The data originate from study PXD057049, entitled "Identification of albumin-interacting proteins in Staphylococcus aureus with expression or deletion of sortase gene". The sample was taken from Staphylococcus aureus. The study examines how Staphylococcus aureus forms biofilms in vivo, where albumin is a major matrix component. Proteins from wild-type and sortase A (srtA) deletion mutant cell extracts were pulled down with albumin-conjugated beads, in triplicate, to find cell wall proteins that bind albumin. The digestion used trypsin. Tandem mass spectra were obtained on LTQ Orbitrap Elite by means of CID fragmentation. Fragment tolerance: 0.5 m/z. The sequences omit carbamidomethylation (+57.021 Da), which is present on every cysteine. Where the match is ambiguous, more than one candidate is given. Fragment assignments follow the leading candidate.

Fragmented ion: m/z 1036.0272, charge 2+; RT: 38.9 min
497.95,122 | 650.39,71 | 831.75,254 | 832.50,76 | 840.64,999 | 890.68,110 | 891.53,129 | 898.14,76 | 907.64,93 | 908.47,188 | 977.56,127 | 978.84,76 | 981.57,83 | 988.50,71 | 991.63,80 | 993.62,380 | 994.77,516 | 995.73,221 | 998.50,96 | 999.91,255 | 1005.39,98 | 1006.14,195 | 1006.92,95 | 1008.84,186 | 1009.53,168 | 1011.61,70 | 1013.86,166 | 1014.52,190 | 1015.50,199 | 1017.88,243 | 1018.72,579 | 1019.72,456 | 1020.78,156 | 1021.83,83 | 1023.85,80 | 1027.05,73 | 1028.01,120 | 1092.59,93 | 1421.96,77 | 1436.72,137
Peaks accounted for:
y5: 650.39
y7 +TR: 907.64
y8 +S: 994.77
y8^2: 497.95
y14^2: 840.64
y15^2 +D: 898.14
b12: 1421.96
y8-NH3: 977.56
y9-NH3: 1092.59
y12-NH3: 1436.72
p-H2O^2: 1027.05
y8 isotope: 995.73
Best match: YLDLITNEDSTRTFINR
Certainty: very likely, 90%
Not ruled out: nothing close
Modifications: none; Matched intensity: 35%; Backbone bonds with an ion: 5 of 16; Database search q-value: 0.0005; Observed mass: 2070.040 Da; Order not fixed by the main ion series: Y1-L2, L4-D9, T11-R12, T13-R17